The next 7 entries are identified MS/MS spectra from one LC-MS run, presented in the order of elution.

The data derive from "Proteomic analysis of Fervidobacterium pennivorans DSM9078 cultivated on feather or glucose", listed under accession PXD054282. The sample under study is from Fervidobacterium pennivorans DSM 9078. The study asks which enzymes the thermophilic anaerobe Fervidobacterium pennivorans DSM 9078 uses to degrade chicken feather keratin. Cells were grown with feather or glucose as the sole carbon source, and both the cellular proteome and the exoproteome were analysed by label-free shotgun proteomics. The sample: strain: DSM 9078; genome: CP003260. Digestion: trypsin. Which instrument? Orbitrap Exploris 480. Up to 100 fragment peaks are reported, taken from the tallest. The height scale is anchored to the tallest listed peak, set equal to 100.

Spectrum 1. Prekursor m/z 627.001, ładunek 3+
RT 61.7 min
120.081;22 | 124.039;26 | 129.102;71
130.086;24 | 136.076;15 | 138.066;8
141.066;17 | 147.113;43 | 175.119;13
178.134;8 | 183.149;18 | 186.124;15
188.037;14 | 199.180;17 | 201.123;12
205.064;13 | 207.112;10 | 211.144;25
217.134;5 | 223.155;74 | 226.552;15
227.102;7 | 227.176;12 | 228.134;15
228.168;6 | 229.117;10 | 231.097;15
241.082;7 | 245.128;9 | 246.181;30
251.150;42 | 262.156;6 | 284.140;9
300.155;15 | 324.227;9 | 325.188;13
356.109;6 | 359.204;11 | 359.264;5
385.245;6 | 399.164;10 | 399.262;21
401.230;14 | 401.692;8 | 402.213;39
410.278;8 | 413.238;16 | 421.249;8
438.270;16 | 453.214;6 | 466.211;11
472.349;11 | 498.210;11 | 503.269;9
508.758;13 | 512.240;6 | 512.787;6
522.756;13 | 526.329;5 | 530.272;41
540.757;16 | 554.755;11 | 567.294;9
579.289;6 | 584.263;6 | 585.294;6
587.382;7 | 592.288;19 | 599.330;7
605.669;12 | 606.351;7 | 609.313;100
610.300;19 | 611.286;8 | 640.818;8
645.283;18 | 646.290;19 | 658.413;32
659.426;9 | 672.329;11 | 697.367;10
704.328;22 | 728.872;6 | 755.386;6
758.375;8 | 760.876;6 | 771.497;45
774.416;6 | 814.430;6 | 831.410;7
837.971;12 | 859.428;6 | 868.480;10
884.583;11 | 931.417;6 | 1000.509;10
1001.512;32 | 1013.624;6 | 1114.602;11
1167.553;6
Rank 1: GM(ox)KEKEM(ox)EIIADLIVK (prob. 99%)
Modifications: oxidation on M2 and oxidation on M7; Theoretical neutral mass: 1877.9842 Da; Intensity explained: 26%; From protein: Serine hydroxymethyltransferase (glyA, H9UAC1); Stretches of unproven order: G1-M2, K3-M7
What each peak is: 129.102 = y1-H2O; 130.086 = y1-NH3; 141.066 = b2-CH4SO; 147.113 = y1; 205.064 = b2; 228.168 = y2-H2O; 246.181 = y2; 359.264 = y3; 472.349 = y4; 498.210 = b8^2; 554.755 = b9^2; 587.382 = y5; 605.669 = precursor-CH4SO^3; 658.413 = y6; 704.328 = b12^2; 760.876 = b13^2; 771.497 = y7; 837.971 = y14^2; 884.583 = y8; 931.417 = b8-CH4SO; 1013.624 = y9

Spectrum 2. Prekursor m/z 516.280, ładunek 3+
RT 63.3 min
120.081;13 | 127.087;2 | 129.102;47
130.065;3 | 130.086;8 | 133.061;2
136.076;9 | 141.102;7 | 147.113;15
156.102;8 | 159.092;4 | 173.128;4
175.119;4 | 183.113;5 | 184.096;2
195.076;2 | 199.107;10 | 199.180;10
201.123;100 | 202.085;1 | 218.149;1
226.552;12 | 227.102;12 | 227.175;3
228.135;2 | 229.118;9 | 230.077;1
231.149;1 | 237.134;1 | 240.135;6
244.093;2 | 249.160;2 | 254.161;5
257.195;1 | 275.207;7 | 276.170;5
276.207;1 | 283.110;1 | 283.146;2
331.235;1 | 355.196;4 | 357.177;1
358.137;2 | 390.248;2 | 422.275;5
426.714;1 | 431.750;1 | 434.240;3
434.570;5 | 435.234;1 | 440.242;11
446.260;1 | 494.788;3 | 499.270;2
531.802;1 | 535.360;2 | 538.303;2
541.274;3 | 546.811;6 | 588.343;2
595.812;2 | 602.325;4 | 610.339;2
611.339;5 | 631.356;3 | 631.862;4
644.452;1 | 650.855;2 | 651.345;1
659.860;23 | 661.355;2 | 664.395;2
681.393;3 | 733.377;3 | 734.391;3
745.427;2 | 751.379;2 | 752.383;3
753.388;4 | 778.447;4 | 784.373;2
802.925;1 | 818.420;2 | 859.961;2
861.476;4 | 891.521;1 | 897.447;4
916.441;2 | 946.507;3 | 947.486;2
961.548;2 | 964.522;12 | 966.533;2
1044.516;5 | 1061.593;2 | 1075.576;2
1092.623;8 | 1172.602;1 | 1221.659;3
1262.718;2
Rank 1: DIPEKWNELFKK (prob. 99%)
Modifications: none; Theoretical neutral mass: 1545.8191 Da; Intensity explained: 64%; From protein: Metal-dependent carboxypeptidase (Ferpe_0864, H9UBT5); Stretches of unproven order: D1-I2
What each peak is: 120.081 = Imm-F; 129.102 = y1-H2O; 130.086 = y1-NH3; 147.113 = y1; 159.092 = Imm-W; 199.107 = internal-PE-CO; 201.123 = a2; 227.102 = internal-PE; 229.118 = b2; 244.093 = internal-NE; 257.195 = y2-H2O; 275.207 = y2; 276.170 = internal-FK; 355.196 = internal-PEK; 357.177 = internal-NEL; 422.275 = y3; 440.242 = y10^3; 535.360 = y4; 538.303 = y8-NH3^2; 541.274 = internal-PEKW; 546.811 = y8^2; 602.325 = y9-H2O^2; 611.339 = y9^2; 650.855 = y10-H2O^2; 651.345 = y10-NH3^2; 659.860 = y10^2; 664.395 = y5; 751.379 = b6-H2O; 778.447 = y6; 946.507 = y7-H2O; 964.522 = y7; 1092.623 = y8; 1221.659 = y9

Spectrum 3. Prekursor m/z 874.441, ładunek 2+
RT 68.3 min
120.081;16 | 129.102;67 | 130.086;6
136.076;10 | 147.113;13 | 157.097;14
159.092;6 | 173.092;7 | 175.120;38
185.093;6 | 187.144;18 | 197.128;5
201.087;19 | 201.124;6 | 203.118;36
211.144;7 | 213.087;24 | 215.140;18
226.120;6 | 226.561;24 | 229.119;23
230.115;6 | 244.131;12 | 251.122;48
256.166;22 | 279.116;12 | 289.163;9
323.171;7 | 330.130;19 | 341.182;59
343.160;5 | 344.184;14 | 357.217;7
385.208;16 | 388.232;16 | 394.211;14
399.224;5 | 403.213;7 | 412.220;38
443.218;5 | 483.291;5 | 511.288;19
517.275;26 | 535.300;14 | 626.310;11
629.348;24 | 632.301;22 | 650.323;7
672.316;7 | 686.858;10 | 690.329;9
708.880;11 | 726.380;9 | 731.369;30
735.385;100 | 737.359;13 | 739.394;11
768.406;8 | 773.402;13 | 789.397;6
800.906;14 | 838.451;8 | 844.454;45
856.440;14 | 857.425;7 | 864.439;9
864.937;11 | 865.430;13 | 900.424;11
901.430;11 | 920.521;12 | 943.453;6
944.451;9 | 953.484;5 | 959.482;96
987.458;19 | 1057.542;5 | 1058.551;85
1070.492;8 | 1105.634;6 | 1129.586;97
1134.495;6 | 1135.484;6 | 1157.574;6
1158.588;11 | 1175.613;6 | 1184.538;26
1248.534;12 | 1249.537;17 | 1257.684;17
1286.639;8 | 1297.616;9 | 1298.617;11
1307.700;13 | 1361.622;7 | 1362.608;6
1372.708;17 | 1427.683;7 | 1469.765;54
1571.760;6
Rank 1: FMPDKAVDLVDEAAAR (prob. 99%)
Modifications: none; Theoretical neutral mass: 1746.8611 Da; Intensity explained: 58%; From protein: ATPase with chaperone activity, ATP-binding subunit (Ferpe_0227, H9UA35); Stretches of unproven order: none
What each peak is: 120.081 = Imm-F; 173.092 = internal-EA-CO; 175.120 = y1; 185.093 = internal-PD-CO; 201.087 = internal-EA; 201.124 = internal-DL-CO; 213.087 = internal-PD; 229.119 = internal-DL; 244.131 = internal-DK; 251.122 = a2; 279.116 = b2; 341.182 = internal-PDK; 343.160 = internal-EAAA; 388.232 = y4; 399.224 = internal-AVDL; 412.220 = internal-PDKA; 443.218 = internal-DLVD; 511.288 = internal-PDKAV; 517.275 = y5; 629.348 = y12^2; 632.301 = y6; 672.316 = b6-H2O; 686.858 = y13^2; 690.329 = b6; 726.380 = y14-H2O^2; 731.369 = y7; 735.385 = y14^2; 789.397 = b7; 800.906 = y15^2; 844.454 = y8; 865.430 = precursor-H2O^2; 959.482 = y9; 1058.551 = y10; 1129.586 = y11; 1257.684 = y12; 1372.708 = y13; 1469.765 = y14

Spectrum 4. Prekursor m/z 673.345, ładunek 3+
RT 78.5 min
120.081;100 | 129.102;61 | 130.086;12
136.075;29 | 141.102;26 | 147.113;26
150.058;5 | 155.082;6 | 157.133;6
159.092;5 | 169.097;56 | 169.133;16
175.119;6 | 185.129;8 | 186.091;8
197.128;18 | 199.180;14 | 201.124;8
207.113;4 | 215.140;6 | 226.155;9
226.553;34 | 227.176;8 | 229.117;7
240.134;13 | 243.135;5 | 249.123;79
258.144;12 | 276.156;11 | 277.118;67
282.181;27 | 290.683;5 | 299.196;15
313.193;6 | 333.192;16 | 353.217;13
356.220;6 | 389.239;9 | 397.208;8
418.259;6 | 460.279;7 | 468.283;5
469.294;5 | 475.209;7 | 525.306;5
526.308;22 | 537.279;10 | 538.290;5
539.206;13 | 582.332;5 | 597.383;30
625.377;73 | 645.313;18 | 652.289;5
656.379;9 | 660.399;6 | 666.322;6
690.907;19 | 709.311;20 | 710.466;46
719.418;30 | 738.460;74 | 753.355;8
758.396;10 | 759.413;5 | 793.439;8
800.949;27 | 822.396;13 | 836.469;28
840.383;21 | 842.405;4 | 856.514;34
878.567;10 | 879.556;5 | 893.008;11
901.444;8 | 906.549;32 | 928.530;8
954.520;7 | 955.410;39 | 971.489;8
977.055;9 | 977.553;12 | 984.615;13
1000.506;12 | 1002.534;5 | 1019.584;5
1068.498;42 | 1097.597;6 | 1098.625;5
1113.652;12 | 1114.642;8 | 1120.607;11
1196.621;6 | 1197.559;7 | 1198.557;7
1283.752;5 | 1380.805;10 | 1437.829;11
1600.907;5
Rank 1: MKLGNELDVPVIGLGC(cam)M(ox)R (prob. 90%)
Modifications: carbamidomethylation on C16 and oxidation on M17; Theoretical neutral mass: 2017.0159 Da; Intensity explained: 7%; From protein: Oxidoreductase (Ferpe_1732, H9UE42); Stretches of unproven order: M1-D8, P10-V11, G15-M17
What each peak is: 175.119 = y1; 207.113 = b4-NH3^2; 475.209 = y4-CH4SO; 539.206 = y4; 645.313 = y6-CH4SO; 652.289 = y5; 709.311 = y6; 758.396 = y7-CH4SO; 822.396 = y7; 901.444 = b8; 954.520 = y9-CH4SO; 1000.506 = b9

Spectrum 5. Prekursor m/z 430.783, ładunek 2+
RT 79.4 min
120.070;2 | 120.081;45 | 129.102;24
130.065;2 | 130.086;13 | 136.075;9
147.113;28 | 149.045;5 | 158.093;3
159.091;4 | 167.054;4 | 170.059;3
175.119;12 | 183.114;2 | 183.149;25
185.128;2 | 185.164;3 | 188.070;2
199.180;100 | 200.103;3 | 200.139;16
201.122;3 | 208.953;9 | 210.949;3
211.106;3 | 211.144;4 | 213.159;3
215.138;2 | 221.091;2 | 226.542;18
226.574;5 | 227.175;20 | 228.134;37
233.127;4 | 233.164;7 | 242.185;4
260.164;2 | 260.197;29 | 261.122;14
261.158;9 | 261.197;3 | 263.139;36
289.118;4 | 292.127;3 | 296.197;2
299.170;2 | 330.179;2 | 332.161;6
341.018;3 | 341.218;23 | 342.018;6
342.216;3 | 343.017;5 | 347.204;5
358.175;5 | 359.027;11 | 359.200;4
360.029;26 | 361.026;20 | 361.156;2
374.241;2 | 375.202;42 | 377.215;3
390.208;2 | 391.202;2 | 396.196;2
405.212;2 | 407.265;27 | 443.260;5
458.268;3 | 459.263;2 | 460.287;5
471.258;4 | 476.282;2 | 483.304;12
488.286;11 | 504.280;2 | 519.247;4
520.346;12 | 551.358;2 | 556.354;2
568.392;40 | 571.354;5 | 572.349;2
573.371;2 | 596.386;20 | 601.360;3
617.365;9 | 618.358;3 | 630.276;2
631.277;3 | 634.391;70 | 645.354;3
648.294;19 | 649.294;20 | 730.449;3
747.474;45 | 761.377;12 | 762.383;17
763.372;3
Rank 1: LLNLFLK (prob. 99%)
Modifications: none; Theoretical neutral mass: 859.5531 Da; Intensity explained: 47%; From protein: Sodium ion-translocating decarboxylase, beta subunit (Ferpe_1633, H9UDU9); Stretches of unproven order: none
What each peak is: 120.081 = Imm-F; 129.102 = y1-H2O; 130.086 = y1-NH3; 147.113 = y1; 199.180 = a2; 227.175 = b2; 242.185 = y2-H2O; 260.197 = y2; 341.218 = b3; 374.241 = y6^2; 375.202 = internal-NLF; 407.265 = y3; 488.286 = internal-LNLF; 520.346 = y4; 617.365 = y5-NH3; 634.391 = y5; 730.449 = y6-NH3; 747.474 = y6

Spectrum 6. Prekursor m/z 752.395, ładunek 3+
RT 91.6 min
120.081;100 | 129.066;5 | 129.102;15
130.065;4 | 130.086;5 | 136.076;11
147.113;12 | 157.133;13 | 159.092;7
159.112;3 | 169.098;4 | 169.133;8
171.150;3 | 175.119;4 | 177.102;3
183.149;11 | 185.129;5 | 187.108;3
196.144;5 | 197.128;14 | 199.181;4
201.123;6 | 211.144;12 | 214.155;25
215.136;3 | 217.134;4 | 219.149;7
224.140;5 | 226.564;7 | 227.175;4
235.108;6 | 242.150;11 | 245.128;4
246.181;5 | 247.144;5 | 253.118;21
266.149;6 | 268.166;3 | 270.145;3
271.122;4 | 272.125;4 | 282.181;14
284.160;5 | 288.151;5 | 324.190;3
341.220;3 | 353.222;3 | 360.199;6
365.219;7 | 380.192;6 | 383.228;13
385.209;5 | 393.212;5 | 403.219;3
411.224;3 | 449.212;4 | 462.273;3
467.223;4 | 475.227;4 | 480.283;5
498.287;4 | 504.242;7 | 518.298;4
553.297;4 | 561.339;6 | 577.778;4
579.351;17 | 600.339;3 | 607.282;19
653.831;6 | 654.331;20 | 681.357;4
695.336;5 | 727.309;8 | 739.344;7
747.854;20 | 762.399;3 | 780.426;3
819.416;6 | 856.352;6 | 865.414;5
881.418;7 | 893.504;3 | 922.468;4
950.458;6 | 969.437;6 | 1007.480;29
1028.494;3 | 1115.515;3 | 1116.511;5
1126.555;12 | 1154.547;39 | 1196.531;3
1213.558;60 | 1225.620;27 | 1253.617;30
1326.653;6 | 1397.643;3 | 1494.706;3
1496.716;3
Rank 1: QIVSVTTSLIPFLEHDDANR (prob. 99%)
Modifications: none; Theoretical neutral mass: 2254.1594 Da; Intensity explained: 33%; From protein: DNA-directed RNA polymerase subunit beta (rpoB, H9UF09); Stretches of unproven order: Q1-I2, S4-L9, H15-D16, A18-N19
What each peak is: 120.081 = Imm-F; 175.119 = y1; 214.155 = a2; 224.140 = b2-H2O; 242.150 = b2; 324.190 = b3-NH3; 341.220 = b3; 360.199 = y3; 380.192 = internal-LEH; 403.219 = internal-TTSL; 411.224 = b4-NH3; 475.227 = y4; 607.282 = y10^2; 727.309 = y6; 739.344 = internal-PFLEHD; 856.352 = y7; 969.437 = y8; 1116.511 = y9; 1196.531 = y10-NH3; 1213.558 = y10; 1326.653 = y11

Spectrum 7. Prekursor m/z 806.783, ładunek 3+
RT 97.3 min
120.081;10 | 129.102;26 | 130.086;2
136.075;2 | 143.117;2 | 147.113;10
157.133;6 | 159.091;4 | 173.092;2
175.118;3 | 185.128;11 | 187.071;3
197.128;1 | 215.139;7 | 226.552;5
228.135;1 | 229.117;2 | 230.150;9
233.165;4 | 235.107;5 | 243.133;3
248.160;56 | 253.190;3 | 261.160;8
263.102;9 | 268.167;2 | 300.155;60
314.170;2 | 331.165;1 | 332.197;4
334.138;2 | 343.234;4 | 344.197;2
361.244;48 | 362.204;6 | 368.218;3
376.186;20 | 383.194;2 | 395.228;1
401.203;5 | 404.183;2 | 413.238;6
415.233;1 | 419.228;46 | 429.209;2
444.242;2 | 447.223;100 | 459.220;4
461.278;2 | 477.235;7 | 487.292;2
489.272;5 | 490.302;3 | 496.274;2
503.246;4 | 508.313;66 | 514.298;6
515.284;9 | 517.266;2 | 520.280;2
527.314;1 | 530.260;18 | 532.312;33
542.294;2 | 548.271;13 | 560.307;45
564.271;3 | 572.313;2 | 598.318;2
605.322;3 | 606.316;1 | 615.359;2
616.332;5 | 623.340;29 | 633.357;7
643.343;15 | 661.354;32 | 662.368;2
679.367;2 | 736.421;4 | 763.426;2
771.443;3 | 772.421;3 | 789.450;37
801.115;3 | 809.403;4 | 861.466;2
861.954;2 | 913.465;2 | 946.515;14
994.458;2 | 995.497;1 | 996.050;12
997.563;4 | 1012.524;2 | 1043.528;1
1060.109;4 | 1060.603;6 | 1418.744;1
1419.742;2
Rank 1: EGIKVGLFRPITLWPFPYER (prob. 90%)
Modifications: none; Theoretical neutral mass: 2417.3260 Da; Intensity explained: 17%; From protein: 2-oxoacid:ferredoxin oxidoreductase, alpha subunit (Ferpe_0349, H9UAE7); Stretches of unproven order: E1-G2, G6-L7, F8-R9, I11-F16, P17-E19
What each peak is: 120.081 = Imm-F; 136.075 = Imm-Y; 159.091 = Imm-W; 175.118 = y1; 187.071 = b2; 300.155 = b3; 527.314 = b5; 564.271 = y4; 661.354 = y10^2; 801.115 = precursor-NH3^3; 861.466 = y13^2; 946.515 = y15^2; 996.050 = y16^2; 1060.109 = y17^2; 1060.603 = y17^2+i; 1418.744 = y11; 1419.742 = y11+i